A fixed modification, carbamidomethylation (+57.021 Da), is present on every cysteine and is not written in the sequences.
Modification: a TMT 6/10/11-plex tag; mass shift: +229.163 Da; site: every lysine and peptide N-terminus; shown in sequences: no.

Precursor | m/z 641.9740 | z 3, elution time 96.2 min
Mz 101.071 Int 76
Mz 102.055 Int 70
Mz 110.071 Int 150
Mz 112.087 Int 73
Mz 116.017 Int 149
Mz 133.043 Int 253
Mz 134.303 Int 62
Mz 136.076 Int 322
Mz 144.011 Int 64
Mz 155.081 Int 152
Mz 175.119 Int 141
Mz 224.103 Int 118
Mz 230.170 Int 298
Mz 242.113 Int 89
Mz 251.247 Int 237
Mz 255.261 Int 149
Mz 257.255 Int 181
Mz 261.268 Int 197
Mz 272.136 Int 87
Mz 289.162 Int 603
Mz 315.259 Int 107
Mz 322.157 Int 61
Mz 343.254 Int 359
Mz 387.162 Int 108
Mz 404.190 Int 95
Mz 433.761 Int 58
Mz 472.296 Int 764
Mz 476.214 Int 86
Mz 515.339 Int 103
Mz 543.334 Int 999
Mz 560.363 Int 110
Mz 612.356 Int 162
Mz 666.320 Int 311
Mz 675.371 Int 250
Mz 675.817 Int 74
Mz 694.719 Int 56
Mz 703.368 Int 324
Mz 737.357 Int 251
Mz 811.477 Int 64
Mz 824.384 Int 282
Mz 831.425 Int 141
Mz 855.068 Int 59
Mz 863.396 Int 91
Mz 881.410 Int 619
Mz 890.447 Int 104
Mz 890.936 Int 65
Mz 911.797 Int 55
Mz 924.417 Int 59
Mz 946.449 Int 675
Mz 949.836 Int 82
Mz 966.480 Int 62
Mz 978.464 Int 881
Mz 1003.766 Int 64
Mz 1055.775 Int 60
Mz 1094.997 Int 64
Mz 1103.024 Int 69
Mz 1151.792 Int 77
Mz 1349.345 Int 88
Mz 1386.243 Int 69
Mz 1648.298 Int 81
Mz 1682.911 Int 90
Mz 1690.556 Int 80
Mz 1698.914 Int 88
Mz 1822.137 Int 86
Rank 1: IEACQDPGSAYVDNR - confident, 99%
Mods: only the fixed ones; Theoretical neutral mass: 1922.8995 Da; Bond coverage: 13 of 14; Measured neutral mass: 1922.900 Da; Stretches of unproven order: Y11-V12
Ion assignments: 101.071 -> Imm-Q; 102.055 -> Imm-E; 112.087 -> Imm-R-NH3; 133.043 -> Imm-C(cam); 136.076 -> Imm-Y; 155.081 -> int(PG); 175.119 -> y1; 224.103 -> int(PGS-H2O); 230.170 -> whole tag; 242.113 -> int(PGS); 272.136 -> y2-NH3; 289.162 -> y2; 315.259 -> a1; 343.254 -> b1; 387.162 -> y3-NH3; 404.190 -> y3; 472.296 -> b2; 476.214 -> int(PGSAY); 515.339 -> a3; 543.334 -> b3; 666.320 -> y5; 675.371 -> a4; 703.368 -> b4; 737.357 -> y6; 824.384 -> y7; 831.425 -> b5; 863.396 -> y8-H2O; 881.410 -> y8; 946.449 -> b6; 978.464 -> y9

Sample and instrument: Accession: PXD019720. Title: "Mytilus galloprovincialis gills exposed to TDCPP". This sample is of Mytilus galloprovincialis origin. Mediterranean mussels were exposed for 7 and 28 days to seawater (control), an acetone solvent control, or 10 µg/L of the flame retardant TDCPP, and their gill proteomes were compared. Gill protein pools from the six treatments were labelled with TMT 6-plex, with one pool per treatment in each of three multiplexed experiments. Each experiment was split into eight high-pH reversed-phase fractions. Recorded for this sample: run type: fraction series; material: gills; mixed conditions: control, solvent control (acetone) and TDCPP 10 µg/L at 7 and 28 days; extract: high pH reversed-phase peptide fraction; fraction: fraction 1. The peptides come from proteins digested with trypsin. Run on LTQ Orbitrap Elite.